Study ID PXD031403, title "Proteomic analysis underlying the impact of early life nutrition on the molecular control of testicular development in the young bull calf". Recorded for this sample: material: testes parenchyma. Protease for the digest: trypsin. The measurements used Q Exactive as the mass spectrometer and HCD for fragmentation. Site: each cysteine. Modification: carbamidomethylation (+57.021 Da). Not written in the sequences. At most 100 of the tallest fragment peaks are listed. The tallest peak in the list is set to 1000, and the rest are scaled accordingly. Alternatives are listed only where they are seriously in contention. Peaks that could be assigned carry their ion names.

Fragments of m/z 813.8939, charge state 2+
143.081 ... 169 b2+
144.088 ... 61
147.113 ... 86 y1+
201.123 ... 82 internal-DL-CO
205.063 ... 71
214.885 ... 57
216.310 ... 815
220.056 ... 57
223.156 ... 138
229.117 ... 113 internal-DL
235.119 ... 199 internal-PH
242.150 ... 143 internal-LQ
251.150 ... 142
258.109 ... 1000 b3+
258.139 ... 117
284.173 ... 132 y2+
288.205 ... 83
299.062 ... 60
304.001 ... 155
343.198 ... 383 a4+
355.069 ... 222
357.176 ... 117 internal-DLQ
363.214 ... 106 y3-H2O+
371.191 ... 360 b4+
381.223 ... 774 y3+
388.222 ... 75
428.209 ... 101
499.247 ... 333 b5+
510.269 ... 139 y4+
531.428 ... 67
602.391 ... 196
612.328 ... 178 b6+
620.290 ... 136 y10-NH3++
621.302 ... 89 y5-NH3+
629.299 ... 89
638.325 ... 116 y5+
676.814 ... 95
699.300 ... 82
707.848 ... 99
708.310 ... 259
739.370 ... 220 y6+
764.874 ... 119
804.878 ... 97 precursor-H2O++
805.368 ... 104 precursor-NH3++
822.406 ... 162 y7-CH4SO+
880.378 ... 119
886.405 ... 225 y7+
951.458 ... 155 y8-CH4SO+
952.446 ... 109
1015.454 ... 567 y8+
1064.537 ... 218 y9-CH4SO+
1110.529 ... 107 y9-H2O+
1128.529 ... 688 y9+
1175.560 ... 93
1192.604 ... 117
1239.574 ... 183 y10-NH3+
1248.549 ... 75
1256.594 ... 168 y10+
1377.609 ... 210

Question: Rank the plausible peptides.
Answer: AADLQLEM[Oxidation]TQEPHK
Match confidence: 99%

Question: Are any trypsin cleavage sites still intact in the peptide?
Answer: None.

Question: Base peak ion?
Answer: That peak, m/z 258.109, is b3+: the first 3 residues (AAD), charge 1+.